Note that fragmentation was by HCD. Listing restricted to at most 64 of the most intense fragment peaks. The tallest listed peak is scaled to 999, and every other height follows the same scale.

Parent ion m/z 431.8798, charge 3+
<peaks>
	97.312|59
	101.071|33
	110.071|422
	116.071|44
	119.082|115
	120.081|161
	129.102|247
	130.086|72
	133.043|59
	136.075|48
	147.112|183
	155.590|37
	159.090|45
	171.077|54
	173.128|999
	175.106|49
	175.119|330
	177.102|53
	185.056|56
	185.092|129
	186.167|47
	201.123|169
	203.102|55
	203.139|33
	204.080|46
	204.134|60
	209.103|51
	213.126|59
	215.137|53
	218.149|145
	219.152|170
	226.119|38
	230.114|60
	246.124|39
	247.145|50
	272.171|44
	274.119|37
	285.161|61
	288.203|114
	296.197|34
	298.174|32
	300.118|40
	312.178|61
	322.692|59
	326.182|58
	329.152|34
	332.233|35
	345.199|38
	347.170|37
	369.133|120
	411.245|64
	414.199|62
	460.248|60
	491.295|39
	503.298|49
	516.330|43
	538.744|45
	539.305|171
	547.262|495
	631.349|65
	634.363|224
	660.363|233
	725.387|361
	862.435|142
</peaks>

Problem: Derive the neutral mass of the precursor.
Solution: 1292.618 Da. Working: subtract the proton mass 1.00728 from the m/z, then multiply by 3.

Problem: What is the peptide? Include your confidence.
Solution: SLC[+57.0215]AHWQVHR
Reliability: high

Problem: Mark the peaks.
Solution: 175.119 is y(1) | 312.178 is y(2) | 411.245 is y(3) | 539.305 is y(4) | 725.387 is y(5) | 862.435 is y(6) | 547.262 is y(8)²⁺ | 201.123 is b(2) | 538.744 is y(8)-NH3²⁺ | 173.128 is a(2) | 209.103 is int. AH | 274.119 is int. LC[+57.0215] | 369.133 is int. C[+57.0215]AH | 101.071 is imm. Q | 110.071 is imm. H | 133.043 is imm. C(cam) | 159.090 is imm. W